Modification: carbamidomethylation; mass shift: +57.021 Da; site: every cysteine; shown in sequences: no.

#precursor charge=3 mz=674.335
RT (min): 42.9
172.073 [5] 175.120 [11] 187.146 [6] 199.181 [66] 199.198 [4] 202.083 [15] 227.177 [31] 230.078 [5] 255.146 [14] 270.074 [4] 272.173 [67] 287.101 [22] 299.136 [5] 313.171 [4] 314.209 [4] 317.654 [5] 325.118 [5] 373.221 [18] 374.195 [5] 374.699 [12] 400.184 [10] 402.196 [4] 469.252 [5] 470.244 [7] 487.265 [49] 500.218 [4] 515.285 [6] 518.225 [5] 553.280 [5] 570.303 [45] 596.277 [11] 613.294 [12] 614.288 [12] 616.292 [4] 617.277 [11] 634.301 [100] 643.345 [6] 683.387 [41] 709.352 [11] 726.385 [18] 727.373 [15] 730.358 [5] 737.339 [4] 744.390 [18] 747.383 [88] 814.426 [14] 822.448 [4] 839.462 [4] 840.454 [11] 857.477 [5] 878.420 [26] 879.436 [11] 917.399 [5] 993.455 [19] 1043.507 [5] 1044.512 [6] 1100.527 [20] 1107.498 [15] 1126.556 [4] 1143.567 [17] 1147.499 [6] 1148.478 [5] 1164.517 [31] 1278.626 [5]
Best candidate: LLSNSQTLGNDMLM(+15.99)NTPR - 99%
Modifications: oxidation on M14; Elemental formula: C82H141N25O30S2; Intensity explained: 83%; Cleavages seen: 15 of 17; Protein's organism: Homo sapiens
Peak identities:
| m/z | ion |
|---|---|
| 175.120 | y1 +R |
| 272.173 | y2 +P |
| 373.221 | y3 +T |
| 487.265 | y4 +N |
| 634.301 | y5 +M(+15.99) |
| 317.654 | y5++ |
| 747.383 | y6 +L |
| 374.195 | y6++ |
| 878.420 | y7 +M |
| 993.455 | y8 +D |
| 1107.498 | y9 +N |
| 1164.517 | y10 +G |
| 227.177 | b2 +LL |
| 314.209 | b3 +S |
| 515.285 | b5 +NS |
| 643.345 | b6 +Q |
| 744.390 | b7 +T |
| 857.477 | b8 +L |
| 1143.567 | b11 +GND |
| 255.146 | y2-NH3 |
| 469.252 | y4-H2O |
| 570.303 | y5-CH4SO |
| 616.292 | y5-H2O |
| 617.277 | y5-NH3 |
| 683.387 | y6-CH4SO |
| 730.358 | y6-NH3 |
| 814.426 | y7-CH4SO |
| 1100.527 | y10-CH4SO |
| 1147.499 | y10-NH3 |
| 726.385 | b7-H2O |
| 839.462 | b8-H2O |
| 840.454 | b8-NH3 |
| 199.181 | a2 |
| 172.073 | internal GN |
| 202.083 | internal SN |
| 230.078 | internal ND |
| 287.101 | internal GND |
| 400.184 | internal LGND |

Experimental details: Organism of origin: Homo sapiens. Digested with trypsin. Fragmentation method: HCD.